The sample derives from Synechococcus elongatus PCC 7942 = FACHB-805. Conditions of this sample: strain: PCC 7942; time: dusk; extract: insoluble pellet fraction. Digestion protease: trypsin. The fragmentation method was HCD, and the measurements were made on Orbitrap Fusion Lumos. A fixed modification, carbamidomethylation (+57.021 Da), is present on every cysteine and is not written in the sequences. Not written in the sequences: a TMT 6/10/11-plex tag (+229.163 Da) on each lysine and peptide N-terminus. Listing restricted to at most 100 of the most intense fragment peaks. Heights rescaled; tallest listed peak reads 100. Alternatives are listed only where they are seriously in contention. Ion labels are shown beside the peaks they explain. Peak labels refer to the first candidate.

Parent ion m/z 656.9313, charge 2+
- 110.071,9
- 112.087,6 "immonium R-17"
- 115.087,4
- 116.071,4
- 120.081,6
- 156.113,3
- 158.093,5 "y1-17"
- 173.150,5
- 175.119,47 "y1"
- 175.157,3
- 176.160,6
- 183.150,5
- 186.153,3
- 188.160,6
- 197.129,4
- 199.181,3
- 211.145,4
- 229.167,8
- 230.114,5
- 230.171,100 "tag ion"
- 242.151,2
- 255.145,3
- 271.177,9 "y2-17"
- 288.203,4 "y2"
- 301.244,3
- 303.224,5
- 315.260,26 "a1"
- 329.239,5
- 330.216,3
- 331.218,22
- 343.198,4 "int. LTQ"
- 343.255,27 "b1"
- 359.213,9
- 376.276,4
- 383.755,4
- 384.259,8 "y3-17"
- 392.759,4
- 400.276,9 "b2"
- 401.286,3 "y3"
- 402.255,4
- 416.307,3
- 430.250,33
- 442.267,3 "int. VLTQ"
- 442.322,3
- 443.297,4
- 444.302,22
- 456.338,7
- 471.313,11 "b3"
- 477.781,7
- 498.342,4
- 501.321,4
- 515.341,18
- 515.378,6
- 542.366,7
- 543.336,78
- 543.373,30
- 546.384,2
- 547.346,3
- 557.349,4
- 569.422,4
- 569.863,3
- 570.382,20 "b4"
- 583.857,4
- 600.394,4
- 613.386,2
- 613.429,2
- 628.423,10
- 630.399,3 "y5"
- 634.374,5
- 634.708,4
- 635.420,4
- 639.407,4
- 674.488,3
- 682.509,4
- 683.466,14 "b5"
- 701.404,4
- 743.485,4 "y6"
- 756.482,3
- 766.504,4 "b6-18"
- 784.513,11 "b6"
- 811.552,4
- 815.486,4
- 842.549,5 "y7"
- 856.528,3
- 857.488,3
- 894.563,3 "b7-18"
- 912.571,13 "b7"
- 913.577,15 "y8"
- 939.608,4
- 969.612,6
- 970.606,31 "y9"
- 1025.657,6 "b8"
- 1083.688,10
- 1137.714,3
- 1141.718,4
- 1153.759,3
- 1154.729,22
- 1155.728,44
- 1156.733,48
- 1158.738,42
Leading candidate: IGAVLTQILR
How sure: secure, 99%
Other possibilities: nothing close
Molecular formula: C57[13C]4H110N15[15N]O15 | Calculated mass: 1311.8441 Da | Precursor error: +3.0 ppm | Share of listed intensity explained: 38% | Cleavages seen: 9 of 9 | Neutral mass: 1311.848 Da | Order not shown by the fragments: none